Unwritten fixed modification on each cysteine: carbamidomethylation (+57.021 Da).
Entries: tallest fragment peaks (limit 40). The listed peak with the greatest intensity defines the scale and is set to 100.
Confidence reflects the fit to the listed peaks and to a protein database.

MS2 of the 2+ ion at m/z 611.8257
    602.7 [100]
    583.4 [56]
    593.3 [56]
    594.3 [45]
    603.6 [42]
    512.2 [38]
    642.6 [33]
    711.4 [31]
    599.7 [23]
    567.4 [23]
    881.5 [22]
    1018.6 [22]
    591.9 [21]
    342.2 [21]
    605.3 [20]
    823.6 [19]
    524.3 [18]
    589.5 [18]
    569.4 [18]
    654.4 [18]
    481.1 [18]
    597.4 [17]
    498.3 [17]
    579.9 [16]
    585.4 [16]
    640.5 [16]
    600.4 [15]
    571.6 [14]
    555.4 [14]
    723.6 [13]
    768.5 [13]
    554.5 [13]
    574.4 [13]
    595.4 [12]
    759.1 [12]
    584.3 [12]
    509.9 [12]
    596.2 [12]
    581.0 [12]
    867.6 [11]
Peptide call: ALEAALAAGLHDA
Certainty: 99%
Mods: none
Explained intensity: 44%
Cleavages seen: 6 of 12
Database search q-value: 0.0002
Stretches of unproven order: A1-L6, D12-A13
What each peak is:
    602.7 [100] = precursor-H2O++
    583.4 [56] = y(6)
    593.3 [56] = ?
    594.3 [45] = ?
    603.6 [42] = ?
    512.2 [38] = y(5)
    642.6 [33] = ?
    711.4 [31] = b(8)
    599.7 [23] = ?
    567.4 [23] = b(12)++ or y(12)-H2O++
    881.5 [22] = b(10)
    1018.6 [22] = b(11)
    591.9 [21] = ?
    342.2 [21] = y(3)
    605.3 [20] = ?
    823.6 [19] = ?
    524.3 [18] = ?
    589.5 [18] = ?
    569.4 [18] = b(6)
    654.4 [18] = y(7)
    481.1 [18] = ?
    597.4 [17] = ?
    498.3 [17] = ?
    579.9 [16] = ?
    585.4 [16] = ?
    640.5 [16] = b(7)
    600.4 [15] = ?
    571.6 [14] = ?
    555.4 [14] = ?
    723.6 [13] = ?
    768.5 [13] = b(9)
    554.5 [13] = ?
    574.4 [13] = ?
    595.4 [12] = ?
    759.1 [12] = ?
    584.3 [12] = y(6) M+1
    509.9 [12] = b(11)++
    596.2 [12] = ?
    581.0 [12] = ?
    867.6 [11] = ?

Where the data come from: Experimental condition: run type: standard; material: synthetic tryptic peptide pool. Which instrument and fragmentation? Orbitrap Fusion ETD and CID. MS2 resolution: low (0.5 m/z tolerance). These are synthetic peptides, not a digest.